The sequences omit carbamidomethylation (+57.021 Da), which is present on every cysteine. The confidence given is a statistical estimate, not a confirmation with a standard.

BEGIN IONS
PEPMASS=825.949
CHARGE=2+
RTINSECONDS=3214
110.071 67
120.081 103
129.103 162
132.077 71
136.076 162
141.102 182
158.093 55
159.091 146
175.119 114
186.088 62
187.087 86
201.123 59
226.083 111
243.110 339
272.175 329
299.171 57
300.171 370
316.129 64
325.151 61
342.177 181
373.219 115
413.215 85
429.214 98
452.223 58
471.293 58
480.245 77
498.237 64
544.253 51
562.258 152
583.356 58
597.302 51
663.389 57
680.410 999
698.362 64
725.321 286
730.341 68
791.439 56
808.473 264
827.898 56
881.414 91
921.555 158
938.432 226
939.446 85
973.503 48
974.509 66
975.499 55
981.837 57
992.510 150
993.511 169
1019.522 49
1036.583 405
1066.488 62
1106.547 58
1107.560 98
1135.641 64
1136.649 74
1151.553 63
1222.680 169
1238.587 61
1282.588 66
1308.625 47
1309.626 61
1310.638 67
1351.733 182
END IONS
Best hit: LWESVDIQPPITPR - confident
Mods: none
Molecular formula: C76H119N19O22
Monoisotopic mass: 1649.8777 Da
Matched intensity: 49%
Protein: tRNA wybutosine-synthesizing protein 4 (LCMT2, O60294)
Organism: Homo sapiens
Assignments:
y(1)-NH3+: 158.093
immonium W: 159.091
y(1)+: 175.119
y(2)+: 272.175
b(2)+: 300.171
WE internal: 316.129
y(3)+: 373.219
b(3)+: 429.214
b(4)-H2O+: 498.237
y(5)+: 583.356
b(5)-H2O+: 597.302
y(6)-NH3+: 663.389
y(6)+: 680.410
b(6)+: 730.341
y(7)-NH3+: 791.439
y(7)+: 808.473
y(8)+: 921.555
y(9)+: 1036.583
y(10)+: 1135.641
y(10)+ 13C: 1136.649
y(11)+: 1222.680
y(12)+: 1351.733

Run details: The analysed material came from Homo sapiens. For these spectra the fragmentation method was HCD.